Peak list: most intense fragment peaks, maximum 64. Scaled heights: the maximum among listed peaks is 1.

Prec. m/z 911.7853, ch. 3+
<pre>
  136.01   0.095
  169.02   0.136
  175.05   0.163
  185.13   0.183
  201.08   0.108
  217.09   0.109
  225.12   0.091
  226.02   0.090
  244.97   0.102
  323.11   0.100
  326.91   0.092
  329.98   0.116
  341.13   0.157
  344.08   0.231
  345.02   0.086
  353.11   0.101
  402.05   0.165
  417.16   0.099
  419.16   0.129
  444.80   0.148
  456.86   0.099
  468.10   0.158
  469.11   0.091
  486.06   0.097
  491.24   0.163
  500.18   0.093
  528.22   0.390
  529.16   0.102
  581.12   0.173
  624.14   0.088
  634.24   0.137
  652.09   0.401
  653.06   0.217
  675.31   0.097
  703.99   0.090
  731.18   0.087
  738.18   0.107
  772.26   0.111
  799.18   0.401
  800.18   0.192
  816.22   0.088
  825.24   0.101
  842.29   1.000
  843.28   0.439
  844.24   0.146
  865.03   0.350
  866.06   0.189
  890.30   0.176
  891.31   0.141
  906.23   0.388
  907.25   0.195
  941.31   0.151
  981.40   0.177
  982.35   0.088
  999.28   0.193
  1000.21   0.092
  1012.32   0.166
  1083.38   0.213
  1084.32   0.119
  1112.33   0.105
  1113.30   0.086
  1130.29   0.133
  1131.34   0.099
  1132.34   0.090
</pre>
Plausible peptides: {"HSQDLAFLSMLN[Deamidated]DIAAVPATAM[Oxidation]PFR": "very likely"}
Matched intensity: 38%
Bonds covered: 13 of 24
Residues the ladder does not order: H1-Q3, L11-A16, P18-A19, T20-M22, P23-F24
Interpreted peaks:
mz,ion
175.05,y1
353.11,b3
402.05,y3-NH3
419.16,y3
456.86,b8(2+)
468.10,b4
500.18,b9(2+)
581.12,b5
624.14,a6
652.09,b6
653.06,b6+i
738.18,y6
799.18,b7
800.18,b7+i
865.03,b16(2+)
906.23,y8
907.25,y8+i
999.28,b9
1000.21,b9+i
1112.33,b10-H2O
1130.29,b10
1131.34,b10+i

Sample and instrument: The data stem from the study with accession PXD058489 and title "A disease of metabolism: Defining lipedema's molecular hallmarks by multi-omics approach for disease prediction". The sample was taken from Homo sapiens. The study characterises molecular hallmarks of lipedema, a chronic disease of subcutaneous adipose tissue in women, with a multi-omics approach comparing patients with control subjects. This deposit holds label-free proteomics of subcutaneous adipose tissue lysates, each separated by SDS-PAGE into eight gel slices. Sample details: run type: fraction series; material: subcutaneous adipose tissue; fraction: gel slice 1. The proteins were cleaved with trypsin. These spectra were measured on Orbitrap Fusion Lumos. Fragment m/z values are accurate only to about 0.5.